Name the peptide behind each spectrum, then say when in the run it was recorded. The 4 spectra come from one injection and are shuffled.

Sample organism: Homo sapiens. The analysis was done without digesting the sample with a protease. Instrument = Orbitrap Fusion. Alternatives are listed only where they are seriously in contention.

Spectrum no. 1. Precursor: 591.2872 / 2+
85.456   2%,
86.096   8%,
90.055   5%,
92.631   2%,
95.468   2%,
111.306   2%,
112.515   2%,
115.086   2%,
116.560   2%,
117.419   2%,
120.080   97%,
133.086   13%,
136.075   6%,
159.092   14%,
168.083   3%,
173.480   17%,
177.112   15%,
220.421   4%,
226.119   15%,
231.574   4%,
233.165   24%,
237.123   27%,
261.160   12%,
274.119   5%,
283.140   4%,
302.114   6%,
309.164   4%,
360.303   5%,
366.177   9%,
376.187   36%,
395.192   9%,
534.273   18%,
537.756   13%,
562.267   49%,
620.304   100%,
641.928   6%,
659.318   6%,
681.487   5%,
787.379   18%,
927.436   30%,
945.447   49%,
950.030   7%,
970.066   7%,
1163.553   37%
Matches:
1. FLDWPQGTFA (99%)
Matched peaks:
85.456   2% unknown,
86.096   8% immonium L/I,
90.055   5% y1,
92.631   2% unknown,
95.468   2% unknown,
111.306   2% unknown,
112.515   2% unknown,
115.086   2% unknown,
116.560   2% unknown,
117.419   2% unknown,
120.080   97% immonium F,
133.086   13% unknown,
136.075   6% unknown,
159.092   14% immonium W,
168.083   3% unknown,
173.480   17% unknown,
177.112   15% unknown,
220.421   4% unknown,
226.119   15% int PQ,
231.574   4% unknown,
233.165   24% a2,
237.123   27% y2,
261.160   12% b2,
274.119   5% int DW-CO,
283.140   4% int PQG,
302.114   6% int DW,
309.164   4% unknown,
360.303   5% unknown,
366.177   9% unknown,
376.187   36% b3,
395.192   9% y4,
534.273   18% a4,
537.756   13% unknown,
562.267   49% b4,
620.304   100% y6,
641.928   6% unknown,
659.318   6% b5,
681.487   5% unknown,
787.379   18% b6,
927.436   30% b8-H2O,
945.447   49% b8,
950.030   7% unknown,
970.066   7% unknown,
1163.553   37% unknown
tR = 102.8 min

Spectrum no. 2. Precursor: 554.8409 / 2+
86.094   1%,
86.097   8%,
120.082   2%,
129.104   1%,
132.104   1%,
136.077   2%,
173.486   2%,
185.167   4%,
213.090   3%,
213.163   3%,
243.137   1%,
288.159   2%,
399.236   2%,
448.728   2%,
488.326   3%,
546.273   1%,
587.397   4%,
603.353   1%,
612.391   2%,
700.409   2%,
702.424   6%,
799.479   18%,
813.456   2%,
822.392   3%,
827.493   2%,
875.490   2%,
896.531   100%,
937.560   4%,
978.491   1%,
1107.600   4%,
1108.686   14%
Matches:
1. VLPPDVLTRV (99%)
Matched peaks:
86.094   1% unknown,
86.097   8% immonium L/I,
120.082   2% unknown,
129.104   1% unknown,
132.104   1% unknown,
136.077   2% unknown,
173.486   2% unknown,
185.167   4% a2,
213.090   3% int PD,
213.163   3% b2,
243.137   1% unknown,
288.159   2% unknown,
399.236   2% unknown,
448.728   2% unknown,
488.326   3% y4,
546.273   1% unknown,
587.397   4% y5,
603.353   1% b6-H2O,
612.391   2% unknown,
700.409   2% unknown,
702.424   6% y6,
799.479   18% y7,
813.456   2% unknown,
822.392   3% unknown,
827.493   2% unknown,
875.490   2% unknown,
896.531   100% y8,
937.560   4% unknown,
978.491   1% unknown,
1107.600   4% unknown,
1108.686   14% p
tR = 71.7 min

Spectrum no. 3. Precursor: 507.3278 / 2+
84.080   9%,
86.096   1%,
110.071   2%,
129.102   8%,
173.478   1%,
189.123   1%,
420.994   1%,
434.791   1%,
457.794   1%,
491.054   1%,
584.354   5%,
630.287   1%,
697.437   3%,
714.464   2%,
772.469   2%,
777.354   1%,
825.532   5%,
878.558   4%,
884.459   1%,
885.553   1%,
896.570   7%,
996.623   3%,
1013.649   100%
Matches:
1. KLARDLKAV (99%)
Matched peaks:
84.080   9% immonium K-NH3,
86.096   1% immonium L/I,
110.071   2% unknown,
129.102   8% unknown,
173.478   1% unknown,
189.123   1% y2,
420.994   1% unknown,
434.791   1% unknown,
457.794   1% unknown,
491.054   1% unknown,
584.354   5% b5,
630.287   1% unknown,
697.437   3% b6,
714.464   2% unknown,
772.469   2% y7,
777.354   1% unknown,
825.532   5% b7,
878.558   4% b8-H2O,
884.459   1% unknown,
885.553   1% y8,
896.570   7% b8,
996.623   3% unknown,
1013.649   100% p
tR = 30.3 min

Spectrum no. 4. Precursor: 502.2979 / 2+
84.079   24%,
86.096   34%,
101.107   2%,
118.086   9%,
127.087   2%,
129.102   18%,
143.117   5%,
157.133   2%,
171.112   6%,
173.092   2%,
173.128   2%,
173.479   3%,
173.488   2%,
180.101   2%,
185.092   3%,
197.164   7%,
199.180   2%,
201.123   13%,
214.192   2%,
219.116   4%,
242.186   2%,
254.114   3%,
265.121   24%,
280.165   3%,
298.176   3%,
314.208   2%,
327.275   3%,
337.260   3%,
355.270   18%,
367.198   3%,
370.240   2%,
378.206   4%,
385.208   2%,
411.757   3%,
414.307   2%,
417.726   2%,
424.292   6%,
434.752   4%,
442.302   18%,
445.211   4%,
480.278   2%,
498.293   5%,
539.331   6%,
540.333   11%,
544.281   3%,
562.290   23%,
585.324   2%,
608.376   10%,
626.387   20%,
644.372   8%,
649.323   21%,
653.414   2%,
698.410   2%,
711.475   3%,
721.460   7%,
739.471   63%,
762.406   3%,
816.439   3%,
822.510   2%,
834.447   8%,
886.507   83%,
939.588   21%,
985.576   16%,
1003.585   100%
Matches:
1. KILSPSIM[+15.9949]V (99%)
Matched peaks:
84.079   24% unknown,
86.096   34% immonium L/I,
101.107   2% a1,
118.086   9% y1,
127.087   2% unknown,
129.102   18% unknown,
143.117   5% unknown,
157.133   2% unknown,
171.112   6% unknown,
173.092   2% unknown,
173.128   2% unknown,
173.479   3% unknown,
173.488   2% unknown,
180.101   2% unknown,
185.092   3% int SP,
197.164   7% unknown,
199.180   2% unknown,
201.123   13% y2-CH4SO,
214.192   2% a2,
219.116   4% unknown,
242.186   2% b2,
254.114   3% unknown,
265.121   24% y2,
280.165   3% int LSP-H2O,
298.176   3% int LSP,
314.208   2% y3-CH4SO,
327.275   3% a3,
337.260   3% b3-H2O,
355.270   18% b3,
367.198   3% unknown,
370.240   2% b7^2+,
378.206   4% y3,
385.208   2% int LSPS,
411.757   3% unknown,
414.307   2% a4,
417.726   2% unknown,
424.292   6% b4-H2O,
434.752   4% b8-H2O^2+,
442.302   18% b4,
445.211   4% int PSIM[+15.9949],
480.278   2% unknown,
498.293   5% y5-CH4SO,
539.331   6% unknown,
540.333   11% unknown,
544.281   3% y5-H2O,
562.290   23% y5,
585.324   2% y6-CH4SO,
608.376   10% b6-H2O,
626.387   20% b6,
644.372   8% unknown,
649.323   21% y6,
653.414   2% unknown,
698.410   2% y7-CH4SO,
711.475   3% a7,
721.460   7% b7-H2O,
739.471   63% b7,
762.406   3% y7,
816.439   3% unknown,
822.510   2% b8-CH4SO,
834.447   8% unknown,
886.507   83% b8,
939.588   21% unknown,
985.576   16% unknown,
1003.585   100% p
tR = 61.0 min